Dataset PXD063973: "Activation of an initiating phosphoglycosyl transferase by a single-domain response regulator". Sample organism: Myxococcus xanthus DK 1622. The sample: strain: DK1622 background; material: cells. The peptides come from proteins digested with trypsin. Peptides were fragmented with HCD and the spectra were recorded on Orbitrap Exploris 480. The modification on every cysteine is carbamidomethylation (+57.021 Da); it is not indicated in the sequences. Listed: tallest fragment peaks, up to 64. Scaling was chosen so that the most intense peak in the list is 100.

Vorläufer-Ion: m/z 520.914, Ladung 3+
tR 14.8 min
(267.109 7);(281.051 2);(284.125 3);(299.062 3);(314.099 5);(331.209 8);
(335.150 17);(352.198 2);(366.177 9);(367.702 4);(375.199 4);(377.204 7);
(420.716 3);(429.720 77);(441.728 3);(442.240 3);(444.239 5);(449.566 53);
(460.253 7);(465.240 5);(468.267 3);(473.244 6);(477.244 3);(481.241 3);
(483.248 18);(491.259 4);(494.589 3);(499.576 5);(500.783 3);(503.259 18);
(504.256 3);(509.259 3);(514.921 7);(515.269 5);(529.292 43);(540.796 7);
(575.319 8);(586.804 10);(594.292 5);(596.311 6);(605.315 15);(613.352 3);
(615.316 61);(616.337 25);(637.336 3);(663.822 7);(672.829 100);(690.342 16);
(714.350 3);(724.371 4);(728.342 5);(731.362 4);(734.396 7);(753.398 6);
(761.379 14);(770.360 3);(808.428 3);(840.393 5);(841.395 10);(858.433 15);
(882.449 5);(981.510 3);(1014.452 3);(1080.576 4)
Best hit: DTDGDGIRDGVEVGR
How sure: confident, 99%
Other candidates: none close
Modifications: none
Theoretical neutral mass: 1559.7176 Da
Explained intensity: 39%
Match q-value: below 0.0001
From protein: Lipoprotein (MXAN_0962, Q1DDQ0)
Taxon: Myxococcus xanthus
Measured neutral mass: 1559.720 Da
Peak labels:
(267.109 7) (unknown);(281.051 2) (unknown);(284.125 3) (unknown);(299.062 3) (unknown);(314.099 5) (b3-H2O);(331.209 8) (y3);
(335.150 17) (unknown);(352.198 2) (unknown);(366.177 9) (unknown);(367.702 4) (unknown);(375.199 4) (unknown);(377.204 7) (unknown);
(420.716 3) (unknown);(429.720 77) (unknown);(441.728 3) (unknown);(442.240 3) (y4-H2O);(444.239 5) (y8 2+);(449.566 53) (unknown);
(460.253 7) (y4);(465.240 5) (unknown);(468.267 3) (unknown);(473.244 6) (unknown);(477.244 3) (unknown);(481.241 3) (unknown);
(483.248 18) (unknown);(491.259 4) (unknown);(494.589 3) (unknown);(499.576 5) (unknown);(500.783 3) (y9 2+);(503.259 18) (unknown);
(504.256 3) (unknown);(509.259 3) (unknown);(514.921 7) (unknown);(515.269 5) (unknown);(529.292 43) (y10 2+);(540.796 7) (unknown);
(575.319 8) (unknown);(586.804 10) (y11 2+);(594.292 5) (unknown);(596.311 6) (unknown);(605.315 15) (unknown);(613.352 3) (unknown);
(615.316 61) (y12 2+);(616.337 25) (y6);(637.336 3) (unknown);(663.822 7) (y13-H2O 2+);(672.829 100) (y13 2+);(690.342 16) (unknown);
(714.350 3) (unknown);(724.371 4) (unknown);(728.342 5) (unknown);(731.362 4) (y7);(734.396 7) (unknown);(753.398 6) (unknown);
(761.379 14) (unknown);(770.360 3) (unknown);(808.428 3) (unknown);(840.393 5) (unknown);(841.395 10) (unknown);(858.433 15) (unknown);
(882.449 5) (unknown);(981.510 3) (unknown);(1014.452 3) (unknown);(1080.576 4) (unknown)
Further peaks fit a co-eluting peptide: LTHEVVEHLQEAR, 3+, precursor 520.94. Ions: b3 352.198, y3 375.199, b4 481.241, y4 503.259, y6 753.398, y7 882.449, y8 981.510, y9 1080.576